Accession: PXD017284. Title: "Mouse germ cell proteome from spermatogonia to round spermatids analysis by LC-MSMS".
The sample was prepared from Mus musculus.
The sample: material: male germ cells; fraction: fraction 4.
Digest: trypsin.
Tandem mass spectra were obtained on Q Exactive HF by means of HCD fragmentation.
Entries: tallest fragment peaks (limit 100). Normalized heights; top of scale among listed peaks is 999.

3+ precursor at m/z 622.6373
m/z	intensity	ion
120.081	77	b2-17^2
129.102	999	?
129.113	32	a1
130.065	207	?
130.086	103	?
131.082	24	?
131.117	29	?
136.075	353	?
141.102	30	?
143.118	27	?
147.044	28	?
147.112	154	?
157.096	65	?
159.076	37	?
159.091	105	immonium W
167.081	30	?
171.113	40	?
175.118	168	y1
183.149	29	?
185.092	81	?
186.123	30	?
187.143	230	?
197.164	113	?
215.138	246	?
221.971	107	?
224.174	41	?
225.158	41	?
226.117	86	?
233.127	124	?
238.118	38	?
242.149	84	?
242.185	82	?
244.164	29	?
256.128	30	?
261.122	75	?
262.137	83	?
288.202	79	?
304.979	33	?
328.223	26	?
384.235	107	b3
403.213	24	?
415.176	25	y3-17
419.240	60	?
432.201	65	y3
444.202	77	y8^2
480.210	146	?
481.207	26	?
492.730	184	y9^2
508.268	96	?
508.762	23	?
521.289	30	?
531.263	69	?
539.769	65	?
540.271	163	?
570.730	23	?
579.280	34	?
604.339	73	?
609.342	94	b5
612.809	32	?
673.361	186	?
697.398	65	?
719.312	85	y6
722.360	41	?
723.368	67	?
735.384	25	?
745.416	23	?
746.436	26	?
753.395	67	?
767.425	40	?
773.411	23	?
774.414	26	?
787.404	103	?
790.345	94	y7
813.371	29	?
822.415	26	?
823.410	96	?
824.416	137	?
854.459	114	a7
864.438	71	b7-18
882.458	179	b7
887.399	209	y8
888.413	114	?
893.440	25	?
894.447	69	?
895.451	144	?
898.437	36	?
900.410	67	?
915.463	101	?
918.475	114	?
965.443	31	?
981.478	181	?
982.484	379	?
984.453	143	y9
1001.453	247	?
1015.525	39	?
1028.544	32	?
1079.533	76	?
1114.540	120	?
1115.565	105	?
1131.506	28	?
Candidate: RVQPQWSPPAGTEPC[Carbamidomethyl]R [0.99]
PTMs: carbamidomethylation on C15
Elemental formula: C80H124N26O24S
Monoisotopic mass: 1864.9003 Da
Matched intensity: 19%
Backbone bonds with an ion: 8 of 15
Protein's organism: Mus musculus
Stretches of unproven order: R1-Q3, P4-Q5, W6-S7, G11-E13, P14-C15